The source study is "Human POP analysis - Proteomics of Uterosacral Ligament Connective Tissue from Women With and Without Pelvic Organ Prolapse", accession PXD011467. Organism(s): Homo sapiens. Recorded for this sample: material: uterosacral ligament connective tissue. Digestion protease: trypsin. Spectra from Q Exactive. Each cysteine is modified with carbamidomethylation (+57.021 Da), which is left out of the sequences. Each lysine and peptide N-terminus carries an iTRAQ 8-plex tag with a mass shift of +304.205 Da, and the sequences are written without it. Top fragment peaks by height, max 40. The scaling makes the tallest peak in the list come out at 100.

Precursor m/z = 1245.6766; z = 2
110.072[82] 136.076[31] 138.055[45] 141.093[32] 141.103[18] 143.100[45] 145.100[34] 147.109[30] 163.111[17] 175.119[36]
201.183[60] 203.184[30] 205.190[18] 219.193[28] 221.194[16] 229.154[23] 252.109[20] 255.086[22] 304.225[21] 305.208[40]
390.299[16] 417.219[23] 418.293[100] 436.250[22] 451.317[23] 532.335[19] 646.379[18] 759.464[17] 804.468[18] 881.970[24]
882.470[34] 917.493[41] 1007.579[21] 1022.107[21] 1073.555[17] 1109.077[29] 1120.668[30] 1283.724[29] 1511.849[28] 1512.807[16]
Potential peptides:
1. LNNLTFLYLDHNALESVPL | 99%
PTMs: only the fixed ones; Elemental formula: C108[13C]7H180N27[15N]O33; Bond coverage: 11 of 18; Organism: Homo sapiens; Cleavage: one end was not made by the enzyme; Residues the ladder does not order: T5-F6, L9-D10, H11-N12, L14-V17, P18-L19
Annotation: 229.154 [y2]; 418.293 [b1]; 532.335 [b2]; 646.379 [b3]; 759.464 [b4]; 1007.579 [b6]; 1120.668 [b7]; 1283.724 [b8]; 1511.849 [b10]; 881.970 [b12++]; 917.493 [b13++]; 1073.555 [b16-NH3++]; 390.299 [a1]; 252.109 [int(HN)]; 110.072 [imm(H)]; 136.076 [imm(Y)]; 882.470 [b12++ 13C]